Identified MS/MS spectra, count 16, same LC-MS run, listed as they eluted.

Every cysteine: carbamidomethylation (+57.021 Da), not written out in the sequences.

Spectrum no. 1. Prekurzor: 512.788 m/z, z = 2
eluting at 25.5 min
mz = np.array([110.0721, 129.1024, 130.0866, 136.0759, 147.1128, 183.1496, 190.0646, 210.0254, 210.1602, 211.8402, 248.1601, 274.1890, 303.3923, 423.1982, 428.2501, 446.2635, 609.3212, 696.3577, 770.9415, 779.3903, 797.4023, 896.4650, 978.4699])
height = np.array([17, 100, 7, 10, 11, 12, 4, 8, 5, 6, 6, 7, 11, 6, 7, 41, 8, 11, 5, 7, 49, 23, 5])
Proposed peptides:
1. KVTSYPTTK, 99%
Peak labels:
m/z 129.1024: y1-H2O+
m/z 130.0866: y1-NH3+
m/z 136.0759: imm(Y)
m/z 147.1128: y1+
m/z 210.1602: b2-H2O+
m/z 248.1601: y2+
m/z 428.2501: y4-H2O+
m/z 446.2635: y4+
m/z 609.3212: y5+
m/z 696.3577: y6+
m/z 779.3903: y7-H2O+
m/z 797.4023: y7+
m/z 896.4650: y8+

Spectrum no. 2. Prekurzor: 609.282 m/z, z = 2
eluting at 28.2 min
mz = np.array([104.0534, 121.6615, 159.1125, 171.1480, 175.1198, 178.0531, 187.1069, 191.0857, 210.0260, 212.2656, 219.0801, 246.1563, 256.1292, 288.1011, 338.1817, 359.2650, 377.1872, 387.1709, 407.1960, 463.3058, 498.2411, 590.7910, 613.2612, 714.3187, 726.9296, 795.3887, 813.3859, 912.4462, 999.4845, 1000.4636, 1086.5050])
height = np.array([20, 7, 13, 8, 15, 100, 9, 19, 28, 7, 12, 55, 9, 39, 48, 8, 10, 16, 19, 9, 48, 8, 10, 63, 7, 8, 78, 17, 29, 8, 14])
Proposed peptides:
1. MSSVVTDHDAR, 99%
Peak labels:
m/z 104.0534: imm(M)
m/z 159.1125: internal SV-CO
m/z 175.1198: y1+
m/z 187.1069: internal SV
m/z 191.0857: a2+
m/z 219.0801: b2+
m/z 246.1563: y2+
m/z 288.1011: b3-H2O+
m/z 387.1709: b4-H2O+
m/z 407.1960: y7++
m/z 498.2411: y4+
m/z 613.2612: y5+
m/z 714.3187: y6+
m/z 813.3859: y7+
m/z 912.4462: y8+
m/z 999.4845: y9+
m/z 1086.5050: y10+

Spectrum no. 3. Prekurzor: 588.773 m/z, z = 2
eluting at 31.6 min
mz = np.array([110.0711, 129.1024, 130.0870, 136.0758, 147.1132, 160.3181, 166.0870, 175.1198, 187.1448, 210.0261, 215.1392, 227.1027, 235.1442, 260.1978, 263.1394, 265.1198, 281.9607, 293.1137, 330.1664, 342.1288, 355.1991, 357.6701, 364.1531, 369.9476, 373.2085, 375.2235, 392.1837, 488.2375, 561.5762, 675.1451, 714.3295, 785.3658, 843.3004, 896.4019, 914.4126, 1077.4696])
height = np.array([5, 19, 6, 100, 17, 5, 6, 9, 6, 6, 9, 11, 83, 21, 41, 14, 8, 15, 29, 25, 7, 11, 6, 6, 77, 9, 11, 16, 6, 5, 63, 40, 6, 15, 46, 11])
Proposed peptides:
1. VYEAPEDPEK, 99%
Peak labels:
m/z 129.1024: y1-H2O+
m/z 130.0870: y1-NH3+
m/z 136.0758: imm(Y)
m/z 147.1132: y1+
m/z 227.1027: internal PE
m/z 235.1442: a2+
m/z 263.1394: b2+
m/z 265.1198: internal YE-CO
m/z 293.1137: internal YE
m/z 342.1288: internal PED
m/z 355.1991: y3-H2O+
m/z 357.6701: y6++
m/z 364.1531: internal YEA
m/z 373.2085: y3+
m/z 392.1837: b3+
m/z 488.2375: y4+
m/z 714.3295: y6+
m/z 785.3658: y7+
m/z 896.4019: y8-H2O+
m/z 914.4126: y8+
m/z 1077.4696: y9+

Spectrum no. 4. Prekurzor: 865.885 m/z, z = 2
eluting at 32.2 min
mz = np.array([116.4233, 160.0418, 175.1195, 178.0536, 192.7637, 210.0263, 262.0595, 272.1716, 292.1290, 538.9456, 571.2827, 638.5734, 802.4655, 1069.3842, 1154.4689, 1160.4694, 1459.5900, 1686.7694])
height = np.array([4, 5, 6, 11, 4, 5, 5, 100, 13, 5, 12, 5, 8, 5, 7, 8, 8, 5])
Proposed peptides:
1. YQVSVHESDDPSDPR, 90%
Peak labels:
m/z 175.1195: y1+
m/z 272.1716: y2+
m/z 292.1290: b2+
m/z 571.2827: y5+
m/z 1154.4689: y10+
m/z 1459.5900: b13+

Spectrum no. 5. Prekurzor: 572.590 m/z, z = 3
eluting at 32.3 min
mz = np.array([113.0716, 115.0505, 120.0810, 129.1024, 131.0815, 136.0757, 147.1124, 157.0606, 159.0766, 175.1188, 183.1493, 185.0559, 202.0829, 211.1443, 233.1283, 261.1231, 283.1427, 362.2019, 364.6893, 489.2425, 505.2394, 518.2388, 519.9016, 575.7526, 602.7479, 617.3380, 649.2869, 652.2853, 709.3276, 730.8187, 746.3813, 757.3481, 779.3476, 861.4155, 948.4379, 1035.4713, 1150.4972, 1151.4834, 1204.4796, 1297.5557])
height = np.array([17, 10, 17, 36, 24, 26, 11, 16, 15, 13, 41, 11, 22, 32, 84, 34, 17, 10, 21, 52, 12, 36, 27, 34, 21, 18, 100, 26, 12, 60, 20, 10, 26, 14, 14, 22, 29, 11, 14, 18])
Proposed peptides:
1. GTPYFDSSDEKGQER, 99%
Peak labels:
m/z 120.0810: imm(F)
m/z 131.0815: a2+
m/z 136.0757: imm(Y)
m/z 159.0766: b2+
m/z 175.1188: y1+
m/z 233.1283: internal PY-CO
m/z 261.1231: internal PY
m/z 364.6893: y6-H2O++
m/z 489.2425: y4+
m/z 518.2388: y9++
m/z 519.9016: y13+++
m/z 575.7526: y10++
m/z 617.3380: y5+
m/z 649.2869: y11++
m/z 730.8187: y12++
m/z 746.3813: y6+
m/z 779.3476: y13++
m/z 948.4379: y8+
m/z 1035.4713: y9+
m/z 1150.4972: y10+
m/z 1297.5557: y11+

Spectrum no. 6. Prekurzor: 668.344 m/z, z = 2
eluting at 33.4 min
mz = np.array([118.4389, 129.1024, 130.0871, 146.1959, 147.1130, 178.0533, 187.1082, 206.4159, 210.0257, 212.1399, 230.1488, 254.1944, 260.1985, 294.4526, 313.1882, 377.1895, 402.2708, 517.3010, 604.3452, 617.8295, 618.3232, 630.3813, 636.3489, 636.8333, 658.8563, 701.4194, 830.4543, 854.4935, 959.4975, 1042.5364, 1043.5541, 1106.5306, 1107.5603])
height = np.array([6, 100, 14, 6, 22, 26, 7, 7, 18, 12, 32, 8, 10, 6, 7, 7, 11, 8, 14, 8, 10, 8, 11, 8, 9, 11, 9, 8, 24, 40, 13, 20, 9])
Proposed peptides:
1. TKM(ox)EEAIDAAIK, 99%
Peak labels:
m/z 129.1024: y1-H2O+
m/z 130.0871: y1-NH3+
m/z 147.1130: y1+
m/z 212.1399: b2-H2O+
m/z 230.1488: b2+
m/z 260.1985: y2+
m/z 313.1882: b3-CH4SO+
m/z 377.1895: b3+
m/z 402.2708: y4+
m/z 517.3010: y5+
m/z 617.8295: y11++
m/z 630.3813: y6+
m/z 636.3489: p-CH4SO++
m/z 701.4194: y7+
m/z 830.4543: y8+
m/z 959.4975: y9+
m/z 1042.5364: y10-CH4SO+
m/z 1106.5306: y10+

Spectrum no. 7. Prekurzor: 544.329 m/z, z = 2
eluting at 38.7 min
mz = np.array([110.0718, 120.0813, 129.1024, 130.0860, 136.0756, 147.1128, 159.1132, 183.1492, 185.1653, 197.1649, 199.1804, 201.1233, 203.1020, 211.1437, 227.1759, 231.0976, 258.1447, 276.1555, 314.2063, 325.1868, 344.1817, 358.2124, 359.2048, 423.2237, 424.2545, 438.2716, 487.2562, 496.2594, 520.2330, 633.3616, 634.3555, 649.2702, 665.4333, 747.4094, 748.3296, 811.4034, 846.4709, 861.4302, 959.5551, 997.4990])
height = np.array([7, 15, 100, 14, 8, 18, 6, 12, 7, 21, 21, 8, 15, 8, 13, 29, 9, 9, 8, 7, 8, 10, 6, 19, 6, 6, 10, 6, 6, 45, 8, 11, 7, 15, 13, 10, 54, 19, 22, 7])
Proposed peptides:
1. KIVNPLFEK, 99%
Peak labels:
m/z 120.0813: imm(F)
m/z 129.1024: y1-H2O+
m/z 130.0860: y1-NH3+
m/z 147.1128: y1+
m/z 258.1447: y2-H2O+
m/z 276.1555: y2+
m/z 325.1868: internal NPL
m/z 358.2124: internal PLF
m/z 423.2237: y3+
m/z 424.2545: internal IVNP
m/z 438.2716: b4-NH3+
m/z 487.2562: internal PLFE
m/z 633.3616: y5+
m/z 665.4333: b6+
m/z 747.4094: y6+
m/z 846.4709: y7+
m/z 959.5551: y8+

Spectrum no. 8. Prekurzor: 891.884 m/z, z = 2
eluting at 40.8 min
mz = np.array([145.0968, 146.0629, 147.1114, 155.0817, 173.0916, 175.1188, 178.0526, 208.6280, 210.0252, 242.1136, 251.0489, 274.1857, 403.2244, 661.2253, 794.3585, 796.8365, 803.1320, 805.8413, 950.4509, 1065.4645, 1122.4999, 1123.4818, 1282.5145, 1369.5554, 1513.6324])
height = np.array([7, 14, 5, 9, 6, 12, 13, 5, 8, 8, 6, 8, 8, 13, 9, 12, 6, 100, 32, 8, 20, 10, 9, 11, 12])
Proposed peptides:
1. ATPGSSCGDGVEFDEVR, 99%
Peak labels:
m/z 145.0968: a2+
m/z 155.0817: b2-H2O+
m/z 173.0916: b2+
m/z 175.1188: y1+
m/z 242.1136: internal PGS
m/z 274.1857: y2+
m/z 403.2244: y3+
m/z 794.3585: y6+
m/z 796.8365: y15-H2O++
m/z 805.8413: y15++
m/z 950.4509: y8+
m/z 1065.4645: y9+
m/z 1122.4999: y10+
m/z 1282.5145: y11+
m/z 1369.5554: y12+
m/z 1513.6324: y14+

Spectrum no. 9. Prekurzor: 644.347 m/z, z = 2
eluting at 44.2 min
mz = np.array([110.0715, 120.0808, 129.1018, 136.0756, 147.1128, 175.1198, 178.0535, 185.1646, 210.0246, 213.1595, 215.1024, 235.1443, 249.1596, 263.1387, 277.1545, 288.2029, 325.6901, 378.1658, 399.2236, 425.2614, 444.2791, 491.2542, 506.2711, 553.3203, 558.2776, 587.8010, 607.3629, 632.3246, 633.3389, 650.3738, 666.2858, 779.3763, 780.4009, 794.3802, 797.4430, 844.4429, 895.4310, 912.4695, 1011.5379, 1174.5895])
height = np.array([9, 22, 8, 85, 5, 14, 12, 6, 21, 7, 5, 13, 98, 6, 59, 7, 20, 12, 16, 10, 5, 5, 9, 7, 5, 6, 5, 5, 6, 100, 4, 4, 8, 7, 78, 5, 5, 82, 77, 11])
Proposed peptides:
1. LYVDFPQHLR, 99%
Peak labels:
m/z 110.0715: imm(H)
m/z 120.0808: imm(F)
m/z 136.0756: imm(Y)
m/z 175.1198: y1+
m/z 215.1024: internal VD
m/z 235.1443: internal YV-CO
m/z 249.1596: a2+
m/z 263.1387: internal YV
m/z 277.1545: b2+
m/z 288.2029: y2+
m/z 325.6901: y5++
m/z 378.1658: internal YVD
m/z 399.2236: y6++
m/z 425.2614: y3+
m/z 491.2542: b4+
m/z 506.2711: y8++
m/z 553.3203: y4+
m/z 587.8010: y9++
m/z 650.3738: y5+
m/z 797.4430: y6+
m/z 912.4695: y7+
m/z 1011.5379: y8+
m/z 1174.5895: y9+

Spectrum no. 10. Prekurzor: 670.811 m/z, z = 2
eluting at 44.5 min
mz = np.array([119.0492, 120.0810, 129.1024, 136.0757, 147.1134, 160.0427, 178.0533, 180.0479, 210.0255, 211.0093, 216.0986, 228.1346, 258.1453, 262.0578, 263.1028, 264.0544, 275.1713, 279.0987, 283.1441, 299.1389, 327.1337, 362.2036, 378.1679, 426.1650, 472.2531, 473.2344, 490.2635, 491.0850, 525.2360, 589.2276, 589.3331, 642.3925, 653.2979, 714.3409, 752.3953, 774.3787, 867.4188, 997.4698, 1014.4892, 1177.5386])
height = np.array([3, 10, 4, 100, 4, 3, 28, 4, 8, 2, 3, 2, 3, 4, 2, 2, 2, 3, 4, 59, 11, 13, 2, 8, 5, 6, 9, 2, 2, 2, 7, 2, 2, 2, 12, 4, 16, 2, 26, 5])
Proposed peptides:
1. YYFDYVQSQK, 99%
Peak labels:
m/z 120.0810: imm(F)
m/z 129.1024: y1-H2O+
m/z 136.0757: imm(Y)
m/z 147.1134: y1+
m/z 216.0986: internal QS
m/z 228.1346: internal VQ
m/z 258.1453: y2-NH3+
m/z 263.1028: internal FD
m/z 275.1713: y2+
m/z 279.0987: internal DY
m/z 299.1389: a2+
m/z 327.1337: b2+
m/z 362.2036: y3+
m/z 378.1679: internal DYV
m/z 426.1650: internal YFD
m/z 472.2531: y4-H2O+
m/z 473.2344: y4-NH3+
m/z 490.2635: y4+
m/z 525.2360: internal FDYV
m/z 589.2276: b4+
m/z 589.3331: y5+
m/z 752.3953: y6+
m/z 867.4188: y7+
m/z 997.4698: y8-NH3+
m/z 1014.4892: y8+
m/z 1177.5386: y9+

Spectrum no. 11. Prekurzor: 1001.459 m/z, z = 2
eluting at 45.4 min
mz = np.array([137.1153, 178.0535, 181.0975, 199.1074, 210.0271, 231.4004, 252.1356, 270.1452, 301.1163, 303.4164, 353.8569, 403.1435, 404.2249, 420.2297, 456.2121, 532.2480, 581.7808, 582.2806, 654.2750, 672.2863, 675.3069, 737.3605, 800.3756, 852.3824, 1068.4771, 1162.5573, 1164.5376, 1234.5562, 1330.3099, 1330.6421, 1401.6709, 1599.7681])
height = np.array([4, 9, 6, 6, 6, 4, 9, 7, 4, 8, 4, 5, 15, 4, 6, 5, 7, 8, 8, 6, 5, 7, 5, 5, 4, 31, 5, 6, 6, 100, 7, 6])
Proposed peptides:
1. ADESPTAPAPAAADFADAASR, 90%
Peak labels:
m/z 181.0975: internal PT-H2O
m/z 199.1074: internal PT
m/z 252.1356: internal PTA-H2O
m/z 270.1452: internal PTA
m/z 403.1435: b4+
m/z 404.2249: y4+
m/z 581.7808: y12++
m/z 582.2806: y12++ iso1
m/z 654.2750: b7-H2O+
m/z 672.2863: b7+
m/z 737.3605: y7+
m/z 852.3824: y8+
m/z 1162.5573: y12+
m/z 1330.6421: y14+
m/z 1401.6709: y15+
m/z 1599.7681: y17+

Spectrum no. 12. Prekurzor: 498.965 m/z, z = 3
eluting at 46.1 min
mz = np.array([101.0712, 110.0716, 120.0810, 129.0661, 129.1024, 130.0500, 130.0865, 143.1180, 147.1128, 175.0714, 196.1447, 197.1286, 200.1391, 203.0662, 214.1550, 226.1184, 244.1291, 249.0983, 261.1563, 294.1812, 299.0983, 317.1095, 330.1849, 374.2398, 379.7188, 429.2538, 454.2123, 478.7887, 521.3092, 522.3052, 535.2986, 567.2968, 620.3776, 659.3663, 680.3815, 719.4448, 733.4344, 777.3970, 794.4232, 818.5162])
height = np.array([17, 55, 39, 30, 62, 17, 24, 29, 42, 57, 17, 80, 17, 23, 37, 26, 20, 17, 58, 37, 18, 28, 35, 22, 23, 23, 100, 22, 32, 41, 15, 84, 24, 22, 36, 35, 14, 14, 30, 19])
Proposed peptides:
1. QIGIQHVVVFINK, 99%
Peak labels:
m/z 101.0712: a1+
m/z 110.0716: imm(H)
m/z 120.0810: imm(F)
m/z 129.1024: y1-H2O+
m/z 130.0865: y1-NH3+
m/z 147.1128: y1+
m/z 214.1550: a2+
m/z 244.1291: y2-NH3+
m/z 261.1563: y2+
m/z 330.1849: b6-H2O++
m/z 374.2398: y3+
m/z 379.7188: b7-H2O++
m/z 429.2538: b8-H2O++
m/z 478.7887: b9-H2O++
m/z 521.3092: y4+
m/z 522.3052: b5-H2O+
m/z 620.3776: y5+
m/z 659.3663: b6-H2O+
m/z 719.4448: y6+
m/z 818.5162: y7+

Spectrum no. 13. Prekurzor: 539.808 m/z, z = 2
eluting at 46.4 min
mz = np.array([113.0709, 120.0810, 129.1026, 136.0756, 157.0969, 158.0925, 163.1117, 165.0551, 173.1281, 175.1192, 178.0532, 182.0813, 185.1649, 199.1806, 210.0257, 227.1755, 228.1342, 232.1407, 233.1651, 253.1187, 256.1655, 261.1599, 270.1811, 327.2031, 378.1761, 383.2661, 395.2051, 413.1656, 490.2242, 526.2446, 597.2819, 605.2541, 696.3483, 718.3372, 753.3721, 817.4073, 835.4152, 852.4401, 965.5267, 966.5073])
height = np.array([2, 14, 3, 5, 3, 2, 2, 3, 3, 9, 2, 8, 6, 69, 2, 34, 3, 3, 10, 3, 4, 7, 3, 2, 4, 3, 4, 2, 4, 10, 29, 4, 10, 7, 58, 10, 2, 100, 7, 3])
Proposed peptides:
1. IIVGVAMYGR, 99%
Peak labels:
m/z 129.1026: internal VG-CO
m/z 136.0756: imm(Y)
m/z 157.0969: internal VG
m/z 158.0925: y1-NH3+
m/z 175.1192: y1+
m/z 199.1806: a2+
m/z 227.1755: b2+
m/z 228.1342: internal GVA
m/z 232.1407: y2+
m/z 256.1655: internal VGV
m/z 270.1811: internal IVG
m/z 327.2031: internal VGVA
m/z 378.1761: y3-NH3+
m/z 383.2661: b4+
m/z 395.2051: y3+
m/z 526.2446: y4+
m/z 597.2819: y5+
m/z 696.3483: y6+
m/z 753.3721: y7+
m/z 835.4152: y8-NH3+
m/z 852.4401: y8+
m/z 965.5267: y9+

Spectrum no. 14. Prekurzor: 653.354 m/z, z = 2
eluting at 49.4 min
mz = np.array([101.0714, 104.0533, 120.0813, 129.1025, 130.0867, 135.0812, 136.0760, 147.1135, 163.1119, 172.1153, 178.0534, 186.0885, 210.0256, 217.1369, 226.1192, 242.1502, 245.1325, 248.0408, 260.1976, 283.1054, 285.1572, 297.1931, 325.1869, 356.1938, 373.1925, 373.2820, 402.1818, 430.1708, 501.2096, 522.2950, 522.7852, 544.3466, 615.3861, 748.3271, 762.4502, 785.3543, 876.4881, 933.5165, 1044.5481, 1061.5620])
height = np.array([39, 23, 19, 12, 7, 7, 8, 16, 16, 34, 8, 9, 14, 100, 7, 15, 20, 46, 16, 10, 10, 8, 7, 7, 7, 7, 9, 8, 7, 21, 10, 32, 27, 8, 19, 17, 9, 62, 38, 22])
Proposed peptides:
1. MLQGNFAGNLLK, 99%
Peak labels:
m/z 101.0714: imm(Q)
m/z 104.0533: imm(M)
m/z 120.0813: imm(F)
m/z 129.1025: y1-H2O+
m/z 130.0867: y1-NH3+
m/z 147.1135: y1+
m/z 186.0885: internal QG
m/z 217.1369: a2+
m/z 242.1502: internal LQ
m/z 245.1325: b2+
m/z 260.1976: y2+
m/z 285.1572: internal GNL
m/z 356.1938: internal AGNL
m/z 373.1925: b3+
m/z 373.2820: y3+
m/z 522.7852: y10-NH3++
m/z 544.3466: y5+
m/z 615.3861: y6+
m/z 762.4502: y7+
m/z 876.4881: y8+
m/z 933.5165: y9+
m/z 1044.5481: y10-NH3+

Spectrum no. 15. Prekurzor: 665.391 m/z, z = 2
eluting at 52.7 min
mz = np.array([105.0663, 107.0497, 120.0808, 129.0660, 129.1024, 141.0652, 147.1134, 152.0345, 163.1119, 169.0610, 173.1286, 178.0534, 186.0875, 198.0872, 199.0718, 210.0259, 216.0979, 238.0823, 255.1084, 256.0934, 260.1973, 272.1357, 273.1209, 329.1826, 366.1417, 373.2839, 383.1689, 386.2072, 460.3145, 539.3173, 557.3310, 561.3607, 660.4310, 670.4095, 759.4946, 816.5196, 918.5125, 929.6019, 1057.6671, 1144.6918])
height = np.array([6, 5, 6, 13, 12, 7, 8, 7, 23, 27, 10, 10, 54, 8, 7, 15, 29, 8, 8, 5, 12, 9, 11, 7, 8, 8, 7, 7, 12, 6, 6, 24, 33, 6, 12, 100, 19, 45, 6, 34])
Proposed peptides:
1. GQSQLGVVTSLLK, 99%
Peak labels:
m/z 129.1024: y1-H2O+
m/z 147.1134: y1+
m/z 169.0610: b2-NH3+
m/z 186.0875: b2+
m/z 198.0872: internal QS-H2O
m/z 216.0979: internal QS
m/z 255.1084: b3-H2O+
m/z 256.0934: b3-NH3+
m/z 260.1973: y2+
m/z 273.1209: b3+
m/z 329.1826: internal SQL
m/z 373.2839: y3+
m/z 383.1689: b4-H2O+
m/z 386.2072: internal SQLG
m/z 460.3145: y4+
m/z 561.3607: y5+
m/z 660.4310: y6+
m/z 759.4946: y7+
m/z 816.5196: y8+
m/z 929.6019: y9+
m/z 1057.6671: y10+
m/z 1144.6918: y11+

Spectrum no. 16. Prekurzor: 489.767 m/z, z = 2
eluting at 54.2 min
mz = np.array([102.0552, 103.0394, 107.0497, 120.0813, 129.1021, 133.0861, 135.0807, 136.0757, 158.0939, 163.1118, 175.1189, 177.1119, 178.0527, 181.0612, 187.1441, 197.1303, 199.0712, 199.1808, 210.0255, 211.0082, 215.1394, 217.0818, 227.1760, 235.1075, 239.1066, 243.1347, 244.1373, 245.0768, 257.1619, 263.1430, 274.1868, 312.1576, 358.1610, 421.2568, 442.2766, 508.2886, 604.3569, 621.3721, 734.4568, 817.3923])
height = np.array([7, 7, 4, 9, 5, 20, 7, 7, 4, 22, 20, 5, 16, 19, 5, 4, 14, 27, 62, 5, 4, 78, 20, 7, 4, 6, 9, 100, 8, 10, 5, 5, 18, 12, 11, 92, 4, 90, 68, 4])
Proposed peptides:
1. DELLSFVR, 99%
Peak labels:
m/z 102.0552: imm(E)
m/z 120.0813: imm(F)
m/z 158.0939: y1-NH3+
m/z 175.1189: y1+
m/z 199.1808: internal LL-CO
m/z 215.1394: internal EL-CO
m/z 217.0818: a2+
m/z 227.1760: internal LL
m/z 235.1075: internal SF
m/z 243.1347: internal EL
m/z 245.0768: b2+
m/z 257.1619: y2-NH3+
m/z 274.1868: y2+
m/z 358.1610: b3+
m/z 421.2568: y3+
m/z 508.2886: y4+
m/z 621.3721: y5+
m/z 734.4568: y6+

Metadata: The protease used was trypsin. The mass spectrometer used was Q Exactive, with HCD as the fragmentation method.